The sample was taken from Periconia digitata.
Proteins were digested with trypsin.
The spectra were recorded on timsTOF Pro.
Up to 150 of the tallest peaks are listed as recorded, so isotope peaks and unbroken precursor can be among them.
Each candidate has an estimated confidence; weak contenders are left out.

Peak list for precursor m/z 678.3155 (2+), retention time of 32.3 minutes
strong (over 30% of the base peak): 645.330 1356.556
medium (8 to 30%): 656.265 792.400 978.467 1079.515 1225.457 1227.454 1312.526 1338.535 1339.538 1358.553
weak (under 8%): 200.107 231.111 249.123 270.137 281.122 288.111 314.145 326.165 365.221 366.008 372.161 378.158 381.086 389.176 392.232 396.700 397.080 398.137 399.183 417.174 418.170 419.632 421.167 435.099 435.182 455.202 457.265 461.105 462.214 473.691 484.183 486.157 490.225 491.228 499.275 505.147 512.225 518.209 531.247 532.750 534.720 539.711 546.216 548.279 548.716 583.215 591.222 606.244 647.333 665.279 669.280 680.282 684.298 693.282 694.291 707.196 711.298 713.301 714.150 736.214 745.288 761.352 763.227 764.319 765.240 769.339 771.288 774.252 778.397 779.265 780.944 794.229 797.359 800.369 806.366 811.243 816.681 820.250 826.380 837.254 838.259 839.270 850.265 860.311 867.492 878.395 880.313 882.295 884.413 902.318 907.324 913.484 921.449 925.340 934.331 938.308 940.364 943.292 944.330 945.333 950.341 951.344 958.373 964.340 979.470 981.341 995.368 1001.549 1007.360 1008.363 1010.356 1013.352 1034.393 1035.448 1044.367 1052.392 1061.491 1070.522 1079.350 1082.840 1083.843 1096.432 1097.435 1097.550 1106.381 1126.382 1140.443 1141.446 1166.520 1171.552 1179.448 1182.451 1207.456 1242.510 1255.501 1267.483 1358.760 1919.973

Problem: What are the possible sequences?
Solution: EFTGEFPPEFR
Est. probability: 99%

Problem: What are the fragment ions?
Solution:
548.279	y4+
645.330	y5+
792.400	y6+
396.700	y6++
921.449	y7+
978.467	y8+
1079.515	y9+
435.182	b4+
711.298	b6+
531.247	y4-NH3+
1061.491	y9-H2O+
417.174	b4-H2O+
546.216	b5-H2O+
693.282	b6-H2O+
249.123	a2+
694.291	b6-H2O+ isotope
979.470	y8+ isotope

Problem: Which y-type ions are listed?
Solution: y4, y5, y6, y7, y8 and y9.